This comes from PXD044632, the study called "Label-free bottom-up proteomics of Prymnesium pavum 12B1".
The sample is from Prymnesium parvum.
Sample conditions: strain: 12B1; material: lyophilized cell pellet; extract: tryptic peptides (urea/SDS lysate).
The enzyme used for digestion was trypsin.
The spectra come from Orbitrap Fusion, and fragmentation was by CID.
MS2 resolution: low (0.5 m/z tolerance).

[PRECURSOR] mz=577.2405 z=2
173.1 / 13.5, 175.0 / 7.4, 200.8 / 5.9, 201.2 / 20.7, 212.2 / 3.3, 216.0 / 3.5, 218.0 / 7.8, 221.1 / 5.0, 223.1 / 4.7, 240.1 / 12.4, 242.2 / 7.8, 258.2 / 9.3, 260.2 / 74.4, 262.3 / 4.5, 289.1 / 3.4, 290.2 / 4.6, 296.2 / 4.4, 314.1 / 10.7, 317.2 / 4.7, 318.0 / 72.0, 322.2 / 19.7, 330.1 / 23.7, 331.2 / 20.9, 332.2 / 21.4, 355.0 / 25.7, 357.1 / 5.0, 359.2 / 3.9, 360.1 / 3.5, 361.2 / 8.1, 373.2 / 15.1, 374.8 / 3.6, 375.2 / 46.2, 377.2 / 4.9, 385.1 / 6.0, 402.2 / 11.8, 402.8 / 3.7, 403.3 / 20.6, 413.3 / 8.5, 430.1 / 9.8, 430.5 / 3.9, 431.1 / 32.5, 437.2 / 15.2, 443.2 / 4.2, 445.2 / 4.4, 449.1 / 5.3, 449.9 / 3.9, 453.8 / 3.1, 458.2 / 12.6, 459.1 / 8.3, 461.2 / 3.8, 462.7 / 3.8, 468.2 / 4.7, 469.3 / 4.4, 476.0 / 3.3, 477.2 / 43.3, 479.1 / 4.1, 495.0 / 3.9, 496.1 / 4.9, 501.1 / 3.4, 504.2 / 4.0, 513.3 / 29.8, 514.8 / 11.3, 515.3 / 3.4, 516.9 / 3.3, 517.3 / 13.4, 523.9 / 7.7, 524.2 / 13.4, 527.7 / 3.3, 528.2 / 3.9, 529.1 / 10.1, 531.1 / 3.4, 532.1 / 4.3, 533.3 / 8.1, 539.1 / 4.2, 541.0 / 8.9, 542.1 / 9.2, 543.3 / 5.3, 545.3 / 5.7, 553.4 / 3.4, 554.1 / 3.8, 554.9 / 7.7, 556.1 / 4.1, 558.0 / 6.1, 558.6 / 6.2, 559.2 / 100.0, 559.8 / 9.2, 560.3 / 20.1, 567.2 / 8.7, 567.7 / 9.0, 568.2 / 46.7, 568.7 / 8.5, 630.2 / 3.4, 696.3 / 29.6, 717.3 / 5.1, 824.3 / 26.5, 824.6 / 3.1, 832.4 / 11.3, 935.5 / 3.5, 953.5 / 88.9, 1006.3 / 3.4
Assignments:
173.1 → a2
175.0 → y1
201.2 → b2
322.2 → y2
330.1 → b3
437.2 → y3
458.2 → b4
477.2 → y8++
524.2 → y4
545.3 → a5
568.2 → precursor-H2O++
630.2 → b6
696.3 → y6
717.3 → b7
824.3 → y7
832.4 → b8
953.5 → y8
Putative peptide: TVEQDGSDM[+15.9949]R
Probability correct: 0.99
Formula: C43H72N14O21S
Theoretical neutral mass: 1152.4717 Da
Precursor error: -4.6 ppm
Bond coverage: 7 of 9
Protein: methionine adenosyltransferase (AB1Y20_005107, A0AB34J5M7)
Residues: 224-233